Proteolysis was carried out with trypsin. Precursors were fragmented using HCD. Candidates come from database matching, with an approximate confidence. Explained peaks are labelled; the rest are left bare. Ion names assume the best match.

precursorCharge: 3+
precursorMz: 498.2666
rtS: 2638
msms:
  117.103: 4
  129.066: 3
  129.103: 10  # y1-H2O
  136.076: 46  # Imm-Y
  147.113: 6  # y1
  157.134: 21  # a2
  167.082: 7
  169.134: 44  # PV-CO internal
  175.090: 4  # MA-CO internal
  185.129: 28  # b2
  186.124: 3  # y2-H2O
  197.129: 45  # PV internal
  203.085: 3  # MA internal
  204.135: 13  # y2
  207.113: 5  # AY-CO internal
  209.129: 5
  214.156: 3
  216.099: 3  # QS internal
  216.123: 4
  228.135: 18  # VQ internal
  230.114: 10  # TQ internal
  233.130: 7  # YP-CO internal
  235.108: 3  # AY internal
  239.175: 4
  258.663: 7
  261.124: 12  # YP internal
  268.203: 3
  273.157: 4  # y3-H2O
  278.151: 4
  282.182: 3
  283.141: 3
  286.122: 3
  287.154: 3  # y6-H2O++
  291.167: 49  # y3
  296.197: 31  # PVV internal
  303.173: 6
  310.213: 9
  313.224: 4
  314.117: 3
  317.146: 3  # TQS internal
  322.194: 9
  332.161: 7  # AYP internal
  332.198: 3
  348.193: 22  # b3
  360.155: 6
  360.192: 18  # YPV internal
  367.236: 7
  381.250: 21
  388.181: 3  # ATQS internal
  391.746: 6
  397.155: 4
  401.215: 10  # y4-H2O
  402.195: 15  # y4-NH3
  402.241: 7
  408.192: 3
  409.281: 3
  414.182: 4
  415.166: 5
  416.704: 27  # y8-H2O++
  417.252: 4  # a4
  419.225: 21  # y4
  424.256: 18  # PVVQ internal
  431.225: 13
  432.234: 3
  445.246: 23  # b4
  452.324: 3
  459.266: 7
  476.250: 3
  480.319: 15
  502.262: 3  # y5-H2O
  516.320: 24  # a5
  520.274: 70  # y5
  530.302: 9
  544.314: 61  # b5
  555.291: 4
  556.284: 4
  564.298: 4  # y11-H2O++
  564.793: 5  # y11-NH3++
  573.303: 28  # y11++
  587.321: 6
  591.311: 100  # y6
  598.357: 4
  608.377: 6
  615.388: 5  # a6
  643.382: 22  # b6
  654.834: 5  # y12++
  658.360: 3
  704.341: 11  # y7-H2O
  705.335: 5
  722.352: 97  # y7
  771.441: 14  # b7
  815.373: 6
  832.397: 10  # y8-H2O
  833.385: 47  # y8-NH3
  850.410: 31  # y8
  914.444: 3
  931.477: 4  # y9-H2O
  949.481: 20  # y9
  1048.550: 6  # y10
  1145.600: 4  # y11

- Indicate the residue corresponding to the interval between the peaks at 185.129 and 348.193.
  The gap amounts to 163.064; the matching residue is tyrosine (Y) at residue mass 163.063.

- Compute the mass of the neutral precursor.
  1491.778 Da; that is (m/z − 1.00728) times 3.

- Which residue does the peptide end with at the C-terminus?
  Lysine [K].

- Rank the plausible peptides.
  IAYPVVQMATQSGK, probability 0.99

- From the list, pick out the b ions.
  b2, b3, b4, b5, b6 and b7.